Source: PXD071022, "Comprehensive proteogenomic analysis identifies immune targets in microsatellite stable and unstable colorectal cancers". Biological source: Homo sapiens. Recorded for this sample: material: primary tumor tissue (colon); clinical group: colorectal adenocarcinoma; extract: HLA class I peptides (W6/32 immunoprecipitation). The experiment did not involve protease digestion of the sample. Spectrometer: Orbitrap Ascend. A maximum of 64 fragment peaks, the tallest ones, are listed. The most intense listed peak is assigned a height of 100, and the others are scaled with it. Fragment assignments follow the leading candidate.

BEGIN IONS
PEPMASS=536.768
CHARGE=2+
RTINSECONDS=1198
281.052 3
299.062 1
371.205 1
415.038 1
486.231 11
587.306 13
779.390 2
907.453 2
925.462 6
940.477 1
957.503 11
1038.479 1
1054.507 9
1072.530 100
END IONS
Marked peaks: 371.205 (b3), 486.231 (b4), 587.306 (y4), 779.390 (b6), 907.453 (b7), 940.477 (y7-NH3), 957.503 (y7), 1072.530 (precursor)
Sequence: DRVDHRQF - almost certain
Theoretical neutral mass: 1071.5210 Da | Share of listed intensity explained: 87% | Precursor neutral mass: 1071.521 Da | Stretches of unproven order: R2-V3, H5-R6